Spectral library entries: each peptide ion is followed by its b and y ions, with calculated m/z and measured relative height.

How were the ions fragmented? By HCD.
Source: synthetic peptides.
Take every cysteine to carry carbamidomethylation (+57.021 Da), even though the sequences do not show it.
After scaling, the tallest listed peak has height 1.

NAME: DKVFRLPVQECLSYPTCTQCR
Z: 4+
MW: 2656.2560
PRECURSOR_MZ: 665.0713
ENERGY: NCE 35
mz,Height,assignment
175.119,1.000,y1
461.697,0.864,y7²⁺
922.387,0.785,y7
724.286,0.506,y5
825.334,0.437,y6
686.856,0.412,b11²⁺
564.256,0.396,y4
606.840,0.374,b10²⁺
244.129,0.241,b2
542.319,0.237,b9²⁺
463.208,0.214,y3
646.367,0.192,b5
786.914,0.192,b13²⁺
343.198,0.182,b3
759.451,0.150,b6
743.398,0.141,b12²⁺
335.150,0.137,y2
579.299,0.115,b14³⁺
478.290,0.102,b8²⁺
543.229,0.089,y8²⁺
955.572,0.088,b8
362.647,0.074,y5²⁺
1083.631,0.067,b9
458.240,0.062,b11³⁺
524.945,0.049,b13³⁺
END

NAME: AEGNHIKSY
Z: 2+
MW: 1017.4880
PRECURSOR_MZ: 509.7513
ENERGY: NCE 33
mz,Height,assignment
182.081,1.000,y1
269.113,0.929,y2
201.087,0.739,b2
622.294,0.695,b6
509.210,0.659,b5
397.208,0.618,y3
818.416,0.605,y7
409.711,0.566,y7²⁺
647.351,0.320,y5
750.389,0.272,b7
474.233,0.255,y8²⁺
419.214,0.231,b8²⁺
324.179,0.208,y5²⁺
837.421,0.156,b8
258.108,0.138,b3
947.458,0.122,y8
372.151,0.095,b4
381.201,0.068,y6²⁺
END

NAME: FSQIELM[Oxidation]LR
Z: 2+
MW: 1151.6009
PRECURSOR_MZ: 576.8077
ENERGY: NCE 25
mz,Height,assignment
677.365,1.000,y5
790.449,0.853,y6
548.323,0.378,y4
363.166,0.349,b3
459.758,0.288,y7²⁺
918.508,0.270,y7
235.108,0.187,b2
435.238,0.182,y3
503.273,0.144,y8²⁺
476.250,0.141,b4
1005.540,0.133,y8
288.203,0.110,y2
605.293,0.071,b5
175.119,0.059,y1
339.186,0.021,y5²⁺
718.377,0.019,b6
865.412,0.016,b7
395.728,0.011,y6²⁺
978.496,0.010,b8
274.665,0.004,y4²⁺
END

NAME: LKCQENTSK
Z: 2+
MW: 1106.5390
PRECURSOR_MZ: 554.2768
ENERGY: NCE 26
mz,Height,assignment
866.367,1.000,y7
497.735,0.321,y8²⁺
242.186,0.276,b2
706.337,0.130,y6
449.235,0.080,y4
433.687,0.074,y7²⁺
402.217,0.073,b3
234.145,0.068,y2
147.113,0.067,y1
578.278,0.066,y5
961.441,0.039,b8
659.318,0.033,b5
335.193,0.028,y3
387.184,0.027,b6²⁺
END

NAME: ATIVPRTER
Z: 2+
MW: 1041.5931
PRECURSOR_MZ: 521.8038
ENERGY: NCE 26
mz,Height,assignment
175.119,1.000,y1
868.489,0.819,b8
658.363,0.462,y5
329.685,0.219,y5²⁺
286.176,0.203,b3
173.092,0.174,b2
385.245,0.130,b4
435.761,0.128,y7²⁺
486.285,0.106,y8²⁺
757.432,0.099,y6
405.209,0.067,y3
END

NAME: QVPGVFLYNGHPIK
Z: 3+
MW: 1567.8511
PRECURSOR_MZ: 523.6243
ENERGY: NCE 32
mz,Height,assignment
828.436,1.000,y7
671.369,0.729,y12²⁺
357.250,0.580,y3
665.373,0.564,y6
147.113,0.505,y1
941.520,0.468,y8
1088.589,0.449,y9
228.134,0.344,b2
551.330,0.249,y5
544.798,0.112,y9²⁺
260.197,0.088,y2
622.843,0.085,y11²⁺
1244.679,0.080,y11
494.309,0.059,y4
414.722,0.057,y7²⁺
END